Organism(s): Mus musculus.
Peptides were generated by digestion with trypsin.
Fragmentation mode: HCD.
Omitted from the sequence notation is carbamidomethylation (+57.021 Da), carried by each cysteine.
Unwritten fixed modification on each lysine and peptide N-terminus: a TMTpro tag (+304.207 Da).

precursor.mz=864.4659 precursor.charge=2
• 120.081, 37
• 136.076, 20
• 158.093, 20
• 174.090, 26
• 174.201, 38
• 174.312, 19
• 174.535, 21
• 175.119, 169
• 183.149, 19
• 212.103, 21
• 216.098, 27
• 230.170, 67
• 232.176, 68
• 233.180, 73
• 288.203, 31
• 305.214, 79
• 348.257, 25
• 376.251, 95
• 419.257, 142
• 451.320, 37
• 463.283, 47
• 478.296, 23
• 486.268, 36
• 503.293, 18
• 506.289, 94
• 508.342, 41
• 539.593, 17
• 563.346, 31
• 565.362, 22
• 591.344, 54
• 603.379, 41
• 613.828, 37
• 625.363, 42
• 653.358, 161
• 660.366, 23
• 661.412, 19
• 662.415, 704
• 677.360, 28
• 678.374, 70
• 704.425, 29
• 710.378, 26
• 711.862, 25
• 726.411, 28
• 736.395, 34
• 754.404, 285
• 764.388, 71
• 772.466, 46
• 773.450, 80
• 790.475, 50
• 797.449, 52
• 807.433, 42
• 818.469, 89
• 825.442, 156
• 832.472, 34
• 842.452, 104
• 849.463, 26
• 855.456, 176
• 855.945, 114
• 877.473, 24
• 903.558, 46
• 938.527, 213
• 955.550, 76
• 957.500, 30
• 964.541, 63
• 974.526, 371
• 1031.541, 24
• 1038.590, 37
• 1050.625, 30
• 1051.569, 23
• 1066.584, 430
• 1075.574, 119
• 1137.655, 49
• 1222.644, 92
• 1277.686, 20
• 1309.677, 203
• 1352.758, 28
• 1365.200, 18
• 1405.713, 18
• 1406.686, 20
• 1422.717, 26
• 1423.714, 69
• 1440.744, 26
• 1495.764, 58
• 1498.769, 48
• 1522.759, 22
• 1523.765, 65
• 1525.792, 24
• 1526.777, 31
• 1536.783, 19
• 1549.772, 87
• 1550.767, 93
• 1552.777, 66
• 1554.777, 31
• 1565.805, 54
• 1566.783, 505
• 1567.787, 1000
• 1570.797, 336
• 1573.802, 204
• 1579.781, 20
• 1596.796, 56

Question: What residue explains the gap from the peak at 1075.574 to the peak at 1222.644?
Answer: A residue mass of 147.068, that of phenylalanine (F), matches the observed gap of 147.070.

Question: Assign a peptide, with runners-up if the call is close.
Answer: NSFTPLSSSNTIR, 99%

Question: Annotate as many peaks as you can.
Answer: 120.081 imm(F) | 158.093 y1-NH3 | 175.119 y1 | 288.203 y2 | 305.214 whole tag | 419.257 b1 | 478.296 a2 | 486.268 y4-NH3 | 503.293 y4 | 506.289 b2 | 625.363 a3 | 653.358 b3 | 677.360 y6 | 726.411 a4 | 736.395 b4-H2O | 754.404 b4 | 764.388 y7 | 855.456 parent-H2O++ | 855.945 parent-NH3++ | 877.473 y8 | 957.500 y9-NH3 | 964.541 b6 | 974.526 y9 | 1051.569 b7 | 1075.574 y10 | 1222.644 y11 | 1309.677 y12 | 1422.717 b11-H2O | 1423.714 b11-NH3 | 1536.783 b12-NH3

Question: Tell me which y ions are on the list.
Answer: y1, y2, y4, y6, y7, y8, y9, y10, y11 and y12.